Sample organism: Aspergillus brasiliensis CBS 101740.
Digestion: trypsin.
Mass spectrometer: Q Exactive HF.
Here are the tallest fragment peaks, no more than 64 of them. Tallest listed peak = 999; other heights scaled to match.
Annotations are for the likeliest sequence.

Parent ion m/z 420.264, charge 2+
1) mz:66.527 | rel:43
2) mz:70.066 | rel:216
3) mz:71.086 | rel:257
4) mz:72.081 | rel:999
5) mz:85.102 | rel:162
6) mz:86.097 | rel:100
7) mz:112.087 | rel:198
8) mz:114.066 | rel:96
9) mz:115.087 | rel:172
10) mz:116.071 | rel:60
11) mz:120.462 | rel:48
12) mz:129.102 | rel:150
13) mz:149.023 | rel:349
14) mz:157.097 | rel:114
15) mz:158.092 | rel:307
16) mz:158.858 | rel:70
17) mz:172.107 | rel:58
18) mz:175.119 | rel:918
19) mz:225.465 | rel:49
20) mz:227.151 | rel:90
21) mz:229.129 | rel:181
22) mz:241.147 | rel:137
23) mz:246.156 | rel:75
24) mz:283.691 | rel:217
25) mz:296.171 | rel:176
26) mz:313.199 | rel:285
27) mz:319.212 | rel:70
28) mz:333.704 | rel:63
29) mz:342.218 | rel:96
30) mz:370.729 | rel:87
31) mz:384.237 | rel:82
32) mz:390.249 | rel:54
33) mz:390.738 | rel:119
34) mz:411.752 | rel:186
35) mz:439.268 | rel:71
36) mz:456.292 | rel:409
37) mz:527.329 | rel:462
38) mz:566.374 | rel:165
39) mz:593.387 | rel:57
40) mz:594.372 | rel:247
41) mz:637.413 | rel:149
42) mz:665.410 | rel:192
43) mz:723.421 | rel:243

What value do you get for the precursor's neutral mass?
From (m/z − 1.00728) × 2 we get 838.513 Da.

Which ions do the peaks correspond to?
- 70.066: imm. P
- 72.081: imm. V
- 86.097: imm. L/I
- 112.087: imm. R-17
- 129.102: a2
- 157.097: b2
- 158.092: y1-17
- 175.119: y1
- 229.129: y2-17
- 241.147: b5^2+
- 246.156: y2
- 296.171: b3-17
- 313.199: b3
- 333.704: y6-17^2+
- 342.218: y6^2+
- 370.729: y7^2+
- 384.237: b4
- 411.752: p-17^2+
- 439.268: y4-17
- 456.292: y4
- 527.329: y5
- 566.374: a6
- 594.372: b6
- 637.413: a7
- 665.410: b7
- 723.421: y7-17

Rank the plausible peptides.
1) VGRAPIAR (confidence 99%)

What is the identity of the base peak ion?
For m/z 72.081, the assignment is imm. V: the immonium ion of valine.

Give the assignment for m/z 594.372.
You are looking at b6 at m/z 594.372, which corresponds to the first 6 residues (VGRAPI), charge 1+.

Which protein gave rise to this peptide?
Cholesterol oxidase (ASPBRDRAFT_204420, A0A1L9URA2), residues 1010 to 1017.

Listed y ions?
y1, y2, y4, y5, y6 and y7.